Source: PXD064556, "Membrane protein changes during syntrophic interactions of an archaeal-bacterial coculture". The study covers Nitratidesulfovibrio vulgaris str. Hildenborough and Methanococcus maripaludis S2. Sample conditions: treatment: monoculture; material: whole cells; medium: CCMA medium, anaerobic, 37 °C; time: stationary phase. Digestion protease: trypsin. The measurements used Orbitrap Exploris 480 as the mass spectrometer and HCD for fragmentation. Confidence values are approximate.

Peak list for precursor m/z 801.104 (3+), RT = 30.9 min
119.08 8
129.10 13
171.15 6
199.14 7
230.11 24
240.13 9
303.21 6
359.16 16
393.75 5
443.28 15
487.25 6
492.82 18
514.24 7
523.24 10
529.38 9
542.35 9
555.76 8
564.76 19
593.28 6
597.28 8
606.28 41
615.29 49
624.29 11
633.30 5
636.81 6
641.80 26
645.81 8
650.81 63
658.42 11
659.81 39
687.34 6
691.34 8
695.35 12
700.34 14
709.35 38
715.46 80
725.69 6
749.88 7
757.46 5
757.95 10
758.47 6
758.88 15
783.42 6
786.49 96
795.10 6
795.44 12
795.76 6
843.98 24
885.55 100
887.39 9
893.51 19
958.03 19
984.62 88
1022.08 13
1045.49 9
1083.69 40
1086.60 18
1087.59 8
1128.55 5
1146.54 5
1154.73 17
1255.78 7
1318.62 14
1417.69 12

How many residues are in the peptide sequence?
The peptide is 23 residues long.

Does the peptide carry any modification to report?
No, nothing to report.

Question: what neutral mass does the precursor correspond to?
2400.290 Da, i.e. (m/z − 1.00728) × 3.

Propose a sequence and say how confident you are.
TQEKEVGDGTTTAVVVAGELLRK (prob. 99%)

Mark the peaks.
885.55  y(8)
786.49  y(7)
984.62  y(9)
650.81  b(13)-H2O²⁺
615.29  b(12)-H2O²⁺
1083.69  y(10)
659.81  b(13)²⁺
709.35  b(14)²⁺
230.11  b(2)
843.98  y(17)²⁺
958.03  y(19)²⁺
564.76  b(11)-H2O²⁺
893.51  y(18)²⁺
1086.60  y(21)²⁺
492.82  y(9)²⁺
1154.73  y(11)
359.16  b(3)
443.28  y(8)²⁺
758.88  b(15)²⁺
1318.62  b(13)
700.34  b(14)-H2O²⁺
1022.08  y(20)²⁺
129.10  y(1)-H2O
795.44  precursor-NH3³⁺
1417.69  b(14)
658.42  y(5)
624.29  b(12)²⁺
523.24  b(10)²⁺
757.95  y(15)²⁺
542.35  y(10)²⁺
1045.49  b(10)
529.38  y(4)
1255.78  y(12)
749.88  b(15)-H2O²⁺
514.24  b(10)-H2O²⁺
199.14  internal-VV
487.25  b(4)
171.15  internal-VV-CO
303.21  y(2)
795.10  precursor-H2O³⁺
1146.54  b(11)
393.75  y(7)²⁺